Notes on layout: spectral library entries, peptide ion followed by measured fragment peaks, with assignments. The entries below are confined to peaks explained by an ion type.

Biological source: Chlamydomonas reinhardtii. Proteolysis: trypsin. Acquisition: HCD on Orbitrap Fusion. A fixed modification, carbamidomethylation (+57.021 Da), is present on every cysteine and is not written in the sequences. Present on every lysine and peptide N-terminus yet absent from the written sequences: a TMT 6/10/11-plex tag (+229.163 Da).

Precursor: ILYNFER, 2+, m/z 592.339
102.055 5 Imm-E
112.087 7 Imm-R-NH3
120.081 34 Imm-F
136.076 14 Imm-Y
158.093 13 y1-NH3
175.119 100 y1
230.171 69 intact tag
249.124 3 internal FE-CO
277.119 5 internal FE
278.115 6 internal YN
287.135 12 y2-NH3
304.163 4 y2
315.260 33 a1
343.255 52 b1
428.345 4 a2
434.204 10 y3-NH3
451.232 6 y3
456.340 56 b2
548.247 11 y4-NH3
565.273 9 y4
583.335 11 p-H2O 2+
583.830 17 p-NH3 2+
619.404 46 b3
705.454 7 a4
711.311 4 y5-NH3
728.339 28 y5
733.447 87 b4
824.403 4 y6-NH3
841.423 72 y6
852.525 13 a5
880.516 34 b5
981.566 11 a6
1009.555 44 b6
Assignment confidence: firm

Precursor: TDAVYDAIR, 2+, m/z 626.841
112.087 2 Imm-R-NH3
136.076 7 Imm-Y
157.134 4 internal AI-CO
158.093 5 y1-NH3
175.119 45 y1
185.129 3 internal AI
230.171 21 intact tag
271.177 9 y2-NH3
279.098 11 internal YD
288.203 3 y2
303.223 4 a1
331.218 8 b1
342.213 3 y3-NH3
350.136 3 internal YDA
359.241 81 y3
446.245 36 b2
457.243 3 y4-NH3
474.263 3 y4
489.288 2 a3
517.283 19 b3
588.356 6 a4
616.352 47 b4
617.837 14 p-H2O 2+
620.306 2 y5-NH3
637.331 6 y5
736.404 4 y6
751.423 2 a5
779.414 12 b5
807.438 46 y7
894.443 100 b6
905.441 2 y8-NH3
922.466 16 y8
965.480 45 b7
1050.572 3 a8
1078.562 15 b8
Assignment confidence: firm